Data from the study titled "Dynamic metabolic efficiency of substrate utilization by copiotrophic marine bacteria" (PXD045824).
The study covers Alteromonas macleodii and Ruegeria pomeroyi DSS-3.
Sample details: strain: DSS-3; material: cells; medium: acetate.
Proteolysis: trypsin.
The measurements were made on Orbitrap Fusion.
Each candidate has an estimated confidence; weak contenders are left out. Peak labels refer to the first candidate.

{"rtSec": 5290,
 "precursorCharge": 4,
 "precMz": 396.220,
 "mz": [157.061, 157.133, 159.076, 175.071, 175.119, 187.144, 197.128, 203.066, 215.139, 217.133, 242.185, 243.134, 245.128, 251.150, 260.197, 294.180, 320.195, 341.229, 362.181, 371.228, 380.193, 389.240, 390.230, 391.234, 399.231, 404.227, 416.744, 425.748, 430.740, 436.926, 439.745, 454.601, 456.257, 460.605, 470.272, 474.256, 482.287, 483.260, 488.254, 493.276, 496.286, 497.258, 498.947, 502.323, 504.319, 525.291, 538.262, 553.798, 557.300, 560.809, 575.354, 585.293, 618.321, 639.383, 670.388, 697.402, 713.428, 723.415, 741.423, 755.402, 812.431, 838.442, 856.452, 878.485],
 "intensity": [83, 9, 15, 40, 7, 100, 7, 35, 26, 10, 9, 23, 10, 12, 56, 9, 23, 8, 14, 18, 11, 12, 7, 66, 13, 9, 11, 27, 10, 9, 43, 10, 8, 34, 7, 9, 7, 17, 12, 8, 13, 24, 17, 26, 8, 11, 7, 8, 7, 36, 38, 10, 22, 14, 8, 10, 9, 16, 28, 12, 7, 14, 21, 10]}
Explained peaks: 260.20 [y2+], 389.24 [y3+], 502.32 [y4+], 639.38 [y5+], 320.20 [y5++], 399.23 [y7++], 436.93 [y11+++], 460.61 [y12+++], 498.95 [y13+++], 203.07 [b2+], 242.19 [y2-H2O+], 371.23 [y3-H2O+], 175.07 [a2+], 341.23 [int(ALR)], 362.18 [int(HLE-H2O)], 380.19 [int(HLE)], 456.26 [int(DALR)], 470.27 [int(ALRE)], 493.28 [int(HLEL)]
Ranking:
#1 SDALRELGTHLELK - firm, 99%
Mods: none
Molecular formula: C68H116N20O23
Theoretical neutral mass: 1580.8522 Da
Protein match: NADH-quinone oxidoreductase subunit C (nuoC, Q5LPR5)
Location: 2-15
Species: Ruegeria pomeroyi
Order taken from the database: L4-L7, G8-T9, L13-K14